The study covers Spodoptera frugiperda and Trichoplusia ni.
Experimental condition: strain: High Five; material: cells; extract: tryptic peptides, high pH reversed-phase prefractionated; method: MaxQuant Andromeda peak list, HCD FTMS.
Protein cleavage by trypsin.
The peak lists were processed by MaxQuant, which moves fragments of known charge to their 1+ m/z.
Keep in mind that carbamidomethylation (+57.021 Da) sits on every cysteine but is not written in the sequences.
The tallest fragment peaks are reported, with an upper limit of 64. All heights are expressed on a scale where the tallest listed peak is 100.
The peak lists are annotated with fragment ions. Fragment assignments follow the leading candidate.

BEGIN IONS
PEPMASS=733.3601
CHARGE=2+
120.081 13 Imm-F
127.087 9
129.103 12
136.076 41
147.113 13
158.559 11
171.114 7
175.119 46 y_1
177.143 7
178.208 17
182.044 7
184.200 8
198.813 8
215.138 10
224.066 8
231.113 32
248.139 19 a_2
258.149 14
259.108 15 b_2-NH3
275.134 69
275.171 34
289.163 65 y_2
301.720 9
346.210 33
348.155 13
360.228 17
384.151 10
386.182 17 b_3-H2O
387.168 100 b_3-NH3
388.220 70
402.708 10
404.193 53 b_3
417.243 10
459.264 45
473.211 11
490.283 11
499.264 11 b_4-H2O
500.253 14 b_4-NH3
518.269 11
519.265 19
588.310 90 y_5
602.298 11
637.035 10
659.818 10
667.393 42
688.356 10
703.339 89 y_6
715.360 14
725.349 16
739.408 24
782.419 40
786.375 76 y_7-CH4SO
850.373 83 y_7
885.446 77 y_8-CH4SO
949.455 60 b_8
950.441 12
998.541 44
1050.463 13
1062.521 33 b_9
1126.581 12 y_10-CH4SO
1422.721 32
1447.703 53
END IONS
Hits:
  QFQIVM(ox)N(deam)ALDNR 0.80
  QFQIVM(ox)NALDN(deam)R 0.05
Same sequence; the site is what is uncertain.
Observed mass: 1464.706 Da